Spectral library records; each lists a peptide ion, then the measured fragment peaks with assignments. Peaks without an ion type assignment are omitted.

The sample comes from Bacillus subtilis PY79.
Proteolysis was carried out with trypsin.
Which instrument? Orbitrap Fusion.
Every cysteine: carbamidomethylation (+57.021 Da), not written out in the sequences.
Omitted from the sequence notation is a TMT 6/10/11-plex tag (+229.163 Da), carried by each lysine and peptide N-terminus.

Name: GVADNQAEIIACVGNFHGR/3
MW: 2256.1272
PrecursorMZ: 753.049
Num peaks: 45
101.071 33 imm. Q
110.071 98 imm. H
133.044 45 imm. C(cam)
175.119 60 y1
201.087 51 internal AE
230.077 77 internal DN
230.171 116 whole tag
232.076 30 internal AC
232.141 81 y2
285.135 37 internal FH
287.192 40 b1
352.174 90 y3-NH3
358.266 80 a2
369.200 108 y3
386.261 443 b2
457.298 588 b3
499.244 46 y4-NH3
516.270 66 y4
572.326 751 b4
613.288 37 y5-NH3
630.311 51 y5
658.370 31 a5
668.355 119 b5-H2O
670.306 70 y6-NH3
686.369 651 b5
687.335 274 y6
797.400 154 b6-NH3
814.428 928 b6
857.471 41 a7
868.441 93 b7-NH3
885.465 517 b7
929.410 76 y8-NH3
946.432 426 y8
986.513 130 a8
997.482 102 b8-NH3
1000.445 90 y9-NH3
1014.507 999 b8
1017.470 808 y9
1099.598 40 a9
1113.525 50 y10-NH3
1127.592 179 b9
1130.554 486 y10
1243.640 176 y11
1354.664 43 y12-H2O
1372.678 73 y12
Confidence in the match: 0.99

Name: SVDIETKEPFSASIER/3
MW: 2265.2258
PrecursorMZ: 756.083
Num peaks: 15
120.081 94 imm. F
158.093 52 y1-NH3
175.120 240 y1
230.171 999 whole tag
317.204 97 b1
531.301 228 b3
644.387 50 b4
680.894 119 b8(2+)
747.421 54 y11(2+)
773.430 98 b5
906.475 297 y8
1035.519 41 y9
1231.739 105 b7
1691.936 76 b11
1762.978 75 b12
Confidence in the match: 0.98

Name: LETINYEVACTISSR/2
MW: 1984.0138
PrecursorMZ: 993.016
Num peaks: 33
136.076 81 imm. Y
158.093 56 y1-NH3
175.120 168 y1
230.171 999 whole tag
262.152 45 y2
278.115 43 internal NY
293.114 62 internal YE
315.260 227 a1
332.158 31 y3-NH3
343.255 302 b1
349.184 70 y3
407.157 77 internal NYE
444.304 170 a2
462.269 42 y4
472.299 406 b2
545.353 101 a3
555.336 48 b3-H2O
573.347 409 b3
658.438 46 a4
668.419 35 b4-H2O
686.430 162 b4
723.348 65 y6
772.482 36 a5
794.384 96 y7
800.474 454 b5
893.455 101 y8
935.544 58 a6
963.533 235 b6
1022.499 40 y9
1092.579 322 b7
1185.562 79 y10
1191.652 50 b8
1299.600 164 y11
Confidence in the match: 0.99

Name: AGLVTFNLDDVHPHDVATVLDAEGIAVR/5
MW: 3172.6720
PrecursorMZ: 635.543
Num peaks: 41
102.055 119 imm. E
110.072 220 imm. H
120.081 616 imm. F
175.119 311 y1
187.072 93 internal DA
200.140 97 internal NL-CO
201.124 95 internal VT
228.135 133 internal NL
229.119 86 internal LD
230.171 301 whole tag
235.120 122 internal HP
242.151 84 internal GIA
262.120 111 internal FN
274.188 117 y2
328.199 85 y3-NH3
345.226 380 y3
350.147 134 internal PHD
358.230 201 b2
443.320 197 a3
458.310 142 y4
471.315 819 b3
515.332 999 y5
542.389 91 a4
570.383 733 b4
644.375 422 y6
653.421 495 b5-H2O
671.432 739 b5
715.412 355 y7
800.490 128 b6-H2O
818.500 167 b6
830.440 457 y8
932.543 295 b7
943.524 185 y9
1275.681 223 b10
1374.748 145 b11
1511.809 233 b12
1843.924 181 b15-NH3
1860.950 360 b15
1960.016 225 b16
2031.055 175 b17
2114.092 457 b18-H2O
Confidence in the match: 0.99

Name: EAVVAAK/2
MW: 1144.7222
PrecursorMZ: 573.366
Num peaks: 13
230.171 662 whole tag
331.219 90 a1
359.214 148 b1
376.277 269 y1
402.256 53 a2
430.251 207 b2
501.325 67 a3
529.320 242 b3
617.420 166 y4
716.489 71 y5
770.464 69 b6
787.526 111 y6
1145.730 999 parent
Confidence in the match: 0.95

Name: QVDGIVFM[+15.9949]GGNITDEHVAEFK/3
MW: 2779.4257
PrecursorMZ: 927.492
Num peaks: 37
110.072 443 imm. H
120.081 313 imm. F
209.140 91 internal HV-CO
230.171 669 whole tag
237.135 62 internal HV
249.099 80 internal EH-H2O
267.110 131 internal EH
295.112 41 internal FM[+15.9949]
358.230 259 b1
376.277 417 y1
382.137 61 internal DEH
429.304 52 a2
457.299 119 b2
480.281 39 y6(2+)
483.185 63 internal TDEH
523.346 423 y2
572.326 454 b3
629.348 480 b4
634.378 34 y3-H2O
652.389 263 y3
714.437 373 a5
723.427 999 y4
742.433 867 b5
813.505 101 a6
822.495 494 y5
841.501 960 b6
959.555 158 y6
960.572 163 a7
988.569 394 b7
1070.585 47 y7-H2O
1071.606 97 b8-CH4SO
1088.594 72 y7
1128.630 47 b9-CH4SO
1185.643 38 b10-CH4SO
1203.624 73 y8
1299.692 167 b11-CH4SO
1304.670 127 y9
Confidence in the match: 0.90